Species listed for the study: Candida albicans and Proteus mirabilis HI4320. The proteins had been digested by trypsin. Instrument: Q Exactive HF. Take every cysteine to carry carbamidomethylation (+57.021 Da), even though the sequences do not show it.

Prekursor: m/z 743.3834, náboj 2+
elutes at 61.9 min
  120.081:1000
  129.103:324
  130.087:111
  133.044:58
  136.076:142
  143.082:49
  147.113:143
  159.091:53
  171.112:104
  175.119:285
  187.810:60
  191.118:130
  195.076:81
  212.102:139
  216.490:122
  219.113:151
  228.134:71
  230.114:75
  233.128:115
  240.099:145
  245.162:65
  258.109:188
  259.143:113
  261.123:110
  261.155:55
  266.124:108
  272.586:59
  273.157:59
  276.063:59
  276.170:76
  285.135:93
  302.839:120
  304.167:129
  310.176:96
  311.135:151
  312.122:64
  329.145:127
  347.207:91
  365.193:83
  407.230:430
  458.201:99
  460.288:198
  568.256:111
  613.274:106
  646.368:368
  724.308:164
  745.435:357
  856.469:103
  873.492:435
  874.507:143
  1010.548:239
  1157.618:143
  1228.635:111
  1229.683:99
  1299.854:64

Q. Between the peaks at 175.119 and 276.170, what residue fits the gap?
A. The peaks are 101.051 apart, matching threonine (T) with residue mass 101.048.

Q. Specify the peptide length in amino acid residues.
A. Residue count: 12.

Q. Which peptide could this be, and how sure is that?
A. QEAFHQVWLATR
Probability: 0.99

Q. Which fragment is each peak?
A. 120.081: imm F; 159.091: imm W; 175.119: y1; 191.118: internal-AF-CO; 219.113: internal-AF; 228.134: internal-QV; 230.114: a2; 240.099: b2-H2O; 258.109: b2; 259.143: y2-NH3; 266.124: internal-HQ; 276.170: y2; 285.135: internal-FH; 311.135: b3-H2O; 312.122: b3-NH3; 329.145: b3; 347.207: y3; 365.193: internal-HQV; 458.201: b4-H2O; 460.288: y4; 613.274: b5; 646.368: y5; 724.308: b6-NH3; 745.435: y6; 856.469: y7-NH3; 873.492: y7; 1010.548: y8; 1157.618: y9